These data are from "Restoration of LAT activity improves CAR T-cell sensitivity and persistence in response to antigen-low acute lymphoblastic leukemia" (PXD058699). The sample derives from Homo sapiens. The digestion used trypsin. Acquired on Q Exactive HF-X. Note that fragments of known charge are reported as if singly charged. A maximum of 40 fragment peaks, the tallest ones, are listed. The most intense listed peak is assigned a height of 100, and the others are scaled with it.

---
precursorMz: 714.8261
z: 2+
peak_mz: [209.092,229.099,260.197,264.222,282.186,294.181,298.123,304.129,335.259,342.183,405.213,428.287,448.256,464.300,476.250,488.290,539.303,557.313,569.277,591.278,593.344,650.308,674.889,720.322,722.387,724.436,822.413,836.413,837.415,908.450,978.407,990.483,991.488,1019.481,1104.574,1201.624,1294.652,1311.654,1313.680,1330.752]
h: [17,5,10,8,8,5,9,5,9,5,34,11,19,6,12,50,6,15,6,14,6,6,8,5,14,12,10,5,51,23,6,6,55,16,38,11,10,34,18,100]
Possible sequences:
1. EPLT(ph)ADEEEALK(+4) (confidence 0.99)
Modified residues: phosphorylation on T4 and a SILAC label on K12
Formula: C57H90[2H]4N13O27P
Error: +0.4 ppm
Share of listed intensity explained: 36%
Cleavages seen: 8 of 11
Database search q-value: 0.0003
From protein: Bromodomain adjacent to zinc finger domain protein 1A (BAZ1A, Q9NRL2)
Protein positions: 768-779
Ion assignments:
y9-H3PO4	991.488
y7	837.415
y10-H3PO4	1104.574
y8	908.450
b2-H2O	209.092
y6	722.387
y11-H3PO4	1201.624
y3	335.259
y2	264.222
y4	464.300
y5	593.344
y11^2	650.308